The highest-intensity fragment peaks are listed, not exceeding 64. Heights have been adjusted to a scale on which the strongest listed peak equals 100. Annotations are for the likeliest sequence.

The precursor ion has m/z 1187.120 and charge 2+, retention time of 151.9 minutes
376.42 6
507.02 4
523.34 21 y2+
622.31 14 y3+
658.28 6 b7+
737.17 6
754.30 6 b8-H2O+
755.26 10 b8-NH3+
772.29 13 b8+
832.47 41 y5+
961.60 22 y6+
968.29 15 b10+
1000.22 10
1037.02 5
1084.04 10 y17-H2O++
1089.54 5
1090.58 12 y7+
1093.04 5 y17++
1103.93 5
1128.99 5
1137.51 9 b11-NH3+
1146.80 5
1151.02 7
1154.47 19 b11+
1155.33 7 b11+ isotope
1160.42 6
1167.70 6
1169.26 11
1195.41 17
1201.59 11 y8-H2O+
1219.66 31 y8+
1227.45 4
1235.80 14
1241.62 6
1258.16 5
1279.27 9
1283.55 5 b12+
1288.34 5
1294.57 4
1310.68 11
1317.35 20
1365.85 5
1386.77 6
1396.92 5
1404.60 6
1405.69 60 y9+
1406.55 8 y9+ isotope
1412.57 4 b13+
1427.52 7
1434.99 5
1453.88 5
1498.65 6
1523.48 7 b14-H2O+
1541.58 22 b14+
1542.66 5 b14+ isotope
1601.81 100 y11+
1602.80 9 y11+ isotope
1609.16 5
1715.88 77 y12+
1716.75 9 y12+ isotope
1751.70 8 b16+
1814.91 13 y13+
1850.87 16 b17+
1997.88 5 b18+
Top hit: TSQGNAVNPVWEEEPIVFK(+229.16) 99%
Modifications: a TMT 6/10/11-plex tag on K19 | Elemental formula: C105[13C]4H166N25[15N]O33 | Monoisotopic mass: 2372.2215 Da | Cleavages seen: 12 of 18 | Source protein: 1-phosphatidylinositol 4,5-bisphosphate phosphodiesterase beta-1 (PLCB1, Q9NQ66) | Protein positions: 717-735 | Taxon: Homo sapiens | Measured neutral mass: 2372.225 Da | Order not fixed by the main ion series: T1-S2, Q3-A6, P9-V10, P15-I16

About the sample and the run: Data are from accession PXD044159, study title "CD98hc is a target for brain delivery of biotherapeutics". Sample from Homo sapiens. The enzyme used for digestion was trypsin. Fragment spectra were generated by CID and measured on Orbitrap Fusion. Fragments were measured at unit resolution, so match them within 0.5 m/z.